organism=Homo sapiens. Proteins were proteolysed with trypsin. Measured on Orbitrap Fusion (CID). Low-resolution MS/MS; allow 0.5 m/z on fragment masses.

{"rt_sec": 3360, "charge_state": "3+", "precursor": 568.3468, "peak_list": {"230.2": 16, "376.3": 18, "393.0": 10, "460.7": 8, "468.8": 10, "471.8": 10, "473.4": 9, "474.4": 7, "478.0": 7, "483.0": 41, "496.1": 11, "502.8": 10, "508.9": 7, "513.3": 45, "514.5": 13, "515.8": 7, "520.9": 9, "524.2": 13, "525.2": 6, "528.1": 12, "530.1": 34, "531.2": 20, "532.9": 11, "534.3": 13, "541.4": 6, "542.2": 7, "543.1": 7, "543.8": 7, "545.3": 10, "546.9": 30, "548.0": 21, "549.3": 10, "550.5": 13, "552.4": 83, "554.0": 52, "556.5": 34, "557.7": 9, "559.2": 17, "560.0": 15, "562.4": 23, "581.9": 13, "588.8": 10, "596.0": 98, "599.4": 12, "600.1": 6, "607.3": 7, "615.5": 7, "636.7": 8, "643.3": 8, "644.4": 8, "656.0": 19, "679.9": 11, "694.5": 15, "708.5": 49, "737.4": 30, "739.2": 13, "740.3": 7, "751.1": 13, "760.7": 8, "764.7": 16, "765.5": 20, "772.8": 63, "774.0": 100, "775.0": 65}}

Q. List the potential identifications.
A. [+229.1629]-YLTK[+229.1629]PEPQIR
Confidence in the match: 0.99

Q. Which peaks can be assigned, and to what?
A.
b6++	596.0
b8++	708.5
y4+	513.3
b4++	483.0
y9++	656.0
y6+	739.2
y8++	599.4
y6+ isotope	740.3
b3+	607.3

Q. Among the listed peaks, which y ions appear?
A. y4, y6, y8 and y9.

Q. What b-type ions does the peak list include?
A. b3, b4, b6 and b8.

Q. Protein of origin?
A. A disintegrin and metalloproteinase with thrombospondin motifs 19 (ADAMTS19, Q8TE59), residues 966 to 975.